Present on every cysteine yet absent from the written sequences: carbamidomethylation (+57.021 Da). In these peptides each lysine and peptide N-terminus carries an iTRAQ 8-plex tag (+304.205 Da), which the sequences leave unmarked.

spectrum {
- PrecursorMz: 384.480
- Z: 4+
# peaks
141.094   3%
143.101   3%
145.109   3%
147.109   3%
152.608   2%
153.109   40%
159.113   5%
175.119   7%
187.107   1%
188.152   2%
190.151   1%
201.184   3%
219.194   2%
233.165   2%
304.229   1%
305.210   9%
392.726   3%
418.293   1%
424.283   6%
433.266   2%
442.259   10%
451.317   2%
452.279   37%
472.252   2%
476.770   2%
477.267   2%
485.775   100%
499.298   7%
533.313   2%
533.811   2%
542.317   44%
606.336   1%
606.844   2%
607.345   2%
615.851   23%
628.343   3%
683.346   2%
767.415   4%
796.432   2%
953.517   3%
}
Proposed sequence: FISVREPNIR (very strong, 99%)
Modified residues: only the fixed ones | Elemental formula: C62[13C]7H115N20[15N]O18 | Cleavages seen: 7 of 9 | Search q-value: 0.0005 | From protein: AP-2 complex subunit alpha (AP1alpha, B7FY75) | Protein's organism: Phaeodactylum tricornutum | Order taken from the database: P7-I9
Peak assignments:
| m/z | ion |
|---|---|
| 175.119 | y1 |
| 499.298 | y4 |
| 628.343 | y5 |
| 392.726 | y6 2+ |
| 442.259 | y7 2+ |
| 485.775 | y8 2+ |
| 542.317 | y9 2+ |
| 452.279 | b1 |
| 767.415 | y6-NH3 |
| 953.517 | y8-NH3 |
| 476.770 | y8-H2O 2+ |
| 477.267 | y8-NH3 2+ |
| 533.313 | y9-H2O 2+ |
| 424.283 | a1 |
| 159.113 | int(SV-CO) |
| 187.107 | int(SV) |
| 472.252 | int(SVRE) |
| 305.210 | tag ion |
| 533.811 | y9-H2O 2+ M+1 |

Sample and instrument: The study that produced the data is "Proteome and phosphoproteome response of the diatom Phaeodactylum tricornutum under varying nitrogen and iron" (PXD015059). Derived from Phaeodactylum tricornutum. Digestion enzyme: trypsin. The mass spectrometer was LTQ Orbitrap Velos.